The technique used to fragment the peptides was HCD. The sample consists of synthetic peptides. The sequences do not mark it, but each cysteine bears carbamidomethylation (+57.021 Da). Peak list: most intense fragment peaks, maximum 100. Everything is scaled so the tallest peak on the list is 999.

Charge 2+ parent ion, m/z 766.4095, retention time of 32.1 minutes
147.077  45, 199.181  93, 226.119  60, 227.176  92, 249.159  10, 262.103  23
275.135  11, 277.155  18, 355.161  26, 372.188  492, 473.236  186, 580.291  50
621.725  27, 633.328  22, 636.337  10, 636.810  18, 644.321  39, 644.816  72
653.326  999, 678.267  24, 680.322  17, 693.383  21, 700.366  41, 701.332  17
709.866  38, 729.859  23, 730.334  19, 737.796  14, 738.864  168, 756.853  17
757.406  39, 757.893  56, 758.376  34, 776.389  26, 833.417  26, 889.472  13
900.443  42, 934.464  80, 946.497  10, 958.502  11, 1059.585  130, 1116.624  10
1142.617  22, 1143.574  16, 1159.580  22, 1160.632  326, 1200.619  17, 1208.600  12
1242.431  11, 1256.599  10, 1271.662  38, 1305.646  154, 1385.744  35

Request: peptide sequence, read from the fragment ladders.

With a charge of 2+, the precursor at m/z 766.4095 amounts to 1530.804 Da as a neutral molecule.

y ladder from the C-terminus, baseline water + proton = 19.018:
y1 147.077: +128.059 = Q
y2 275.135: +128.058 = Q
y3 372.188: +97.053 = P
y4 473.236: +101.048 = T
y ion 958.502: +485.266 = a gap (residues unknown)
y ion 1208.600: +250.098 = a gap, perhaps S + Y
y ion 1305.646: +97.046 = P
Mass difference, last y ion to MH+: 226.17 = a gap consistent with L/I + L/I

b series, N-terminal end first, starting from the mass of a proton (1.007):
b2 227.176: +226.169 = a gap consistent with L/I + L/I
b ion 946.497: +719.321 = a gap (residues unknown)
b ion 1059.585: +113.088 = L/I
b ion 1160.632: +101.047 = T
b ion 1385.744: +225.112 = a gap, perhaps P + Q
MH+ less water exceeds the last b ion by 128.06, corresponding to Q

From b 946.497, y 958.502 and the neutral mass: 372.18 = a gap (residues unknown)

Result: {226.169}P{250.098}{372.18}LTPQQ, incomplete where a mass is shown. L is written for L/I.

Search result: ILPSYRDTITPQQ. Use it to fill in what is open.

Gap 226.169 -> IL (226.168)
Gap 250.098 -> SY (250.095)
Gap 372.18 -> RDT (372.176)
Whole peptide: calculated 1530.804 Da, measured 1530.804.

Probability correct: 99%
What each peak is:
- y1, 147.077
- a2, 199.181
- int PQ, 226.119
- b2, 227.176
- y2, 275.135
- y3-NH3, 355.161
- y3, 372.188
- y4, 473.236
- y11-H2O(2+), 644.321
- y11-NH3(2+), 644.816
- y11(2+), 653.326
- y12(2+), 709.866
- p-H2O(2+), 757.406
- p-NH3(2+), 757.893
- b8, 946.497
- y8, 958.502
- b9, 1059.585
- b10-H2O, 1142.617
- b10, 1160.632
- y10, 1208.600
- y11, 1305.646
- b12, 1385.744